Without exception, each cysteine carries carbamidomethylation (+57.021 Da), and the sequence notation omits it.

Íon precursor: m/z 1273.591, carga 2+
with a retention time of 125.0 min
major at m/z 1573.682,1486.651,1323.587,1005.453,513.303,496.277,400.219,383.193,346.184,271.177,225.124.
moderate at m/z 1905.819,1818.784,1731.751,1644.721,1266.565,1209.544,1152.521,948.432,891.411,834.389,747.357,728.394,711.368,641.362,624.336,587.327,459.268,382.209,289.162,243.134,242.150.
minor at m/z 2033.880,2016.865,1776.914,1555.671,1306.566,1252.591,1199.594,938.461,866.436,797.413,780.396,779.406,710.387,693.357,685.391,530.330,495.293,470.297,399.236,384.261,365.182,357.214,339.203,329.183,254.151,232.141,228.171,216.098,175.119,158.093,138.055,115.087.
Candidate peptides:
  (carb)-SLRLQSSSASYGGGFGGGSCQLGGGR [99%]
Chemical formula: C103H164N36O38S; Backbone bonds with an ion: 22 of 25; Taxon: Homo sapiens; Precursor neutral mass: 2545.167 Da
Assignments: 158.093 = y1-NH3, 175.119 = y1, 216.098 = int. QS, 232.141 = y2, 242.150 = int. LQ, 289.162 = y3, 329.183 = int. LQS, 346.184 = y4, 459.268 = y5, 587.327 = y6, 747.357 = y7, 834.389 = y8, 891.411 = y9, 948.432 = y10, 1005.453 = y11, 1152.521 = y12, 1209.544 = y13, 1266.565 = y14, 1306.566 = y15-NH3, 1323.587 = y15, 1486.651 = y16, 1555.671 = y17-H2O, 1573.682 = y17, 1644.721 = y18, 1731.751 = y19, 1818.784 = y20, 1905.819 = y21, 2016.865 = y22-NH3, 2033.880 = y22

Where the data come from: Species sampled: Homo sapiens. Experimental condition: material: stimulated saliva; extract: LysC and trypsin digest; method: nano-LC C18 reversed phase, Q Exactive HF, top12 DDA HCD. The proteins underwent trypsin digestion. Ion dissociation was performed by HCD.